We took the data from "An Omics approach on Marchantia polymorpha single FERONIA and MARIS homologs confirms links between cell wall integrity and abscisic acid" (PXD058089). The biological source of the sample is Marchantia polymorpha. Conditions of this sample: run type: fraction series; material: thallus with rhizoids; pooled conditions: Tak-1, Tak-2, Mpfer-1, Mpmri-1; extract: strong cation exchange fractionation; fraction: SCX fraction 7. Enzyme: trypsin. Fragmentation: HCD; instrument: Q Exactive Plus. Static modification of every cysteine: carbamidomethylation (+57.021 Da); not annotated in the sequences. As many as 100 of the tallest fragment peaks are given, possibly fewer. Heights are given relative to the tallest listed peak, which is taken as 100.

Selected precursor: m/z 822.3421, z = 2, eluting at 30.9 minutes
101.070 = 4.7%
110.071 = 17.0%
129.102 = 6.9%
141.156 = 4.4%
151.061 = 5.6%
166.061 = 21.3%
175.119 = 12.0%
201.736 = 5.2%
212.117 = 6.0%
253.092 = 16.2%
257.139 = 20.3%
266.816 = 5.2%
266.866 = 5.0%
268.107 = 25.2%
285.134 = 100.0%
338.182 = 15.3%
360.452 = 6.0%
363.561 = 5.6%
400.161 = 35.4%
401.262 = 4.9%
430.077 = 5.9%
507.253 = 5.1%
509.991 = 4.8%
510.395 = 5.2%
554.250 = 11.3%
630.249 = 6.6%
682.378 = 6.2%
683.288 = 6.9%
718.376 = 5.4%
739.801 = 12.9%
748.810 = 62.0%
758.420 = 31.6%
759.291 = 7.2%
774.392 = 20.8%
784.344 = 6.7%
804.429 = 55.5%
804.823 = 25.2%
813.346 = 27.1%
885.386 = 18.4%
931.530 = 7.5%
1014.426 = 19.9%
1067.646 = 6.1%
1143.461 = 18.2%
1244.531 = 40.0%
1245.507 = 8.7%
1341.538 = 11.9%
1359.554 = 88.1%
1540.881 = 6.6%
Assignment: FHDTEETTESEYR
Assignment confidence: 0.99
Modifications: none
Precursor mass error: -3.1 ppm
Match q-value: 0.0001
Measured neutral mass: 1642.670 Da
Interpreted peaks: {"b2": 285.134, "y11": 1359.554, "y12(2+)": 748.810, "y10": 1244.531, "b3": 400.161, "parent-H2O(2+)": 813.346, "a2": 257.139, "y8": 1014.426, "y7": 885.386, "y9": 1143.461, "Imm-H": 110.071, "internal-HD": 253.092, "y2": 338.182, "y12-H2O(2+)": 739.801, "y1": 175.119, "y11-H2O": 1341.538, "y4": 554.250, "b6": 759.291, "y5": 683.288, "y6": 784.344, "b5": 630.249}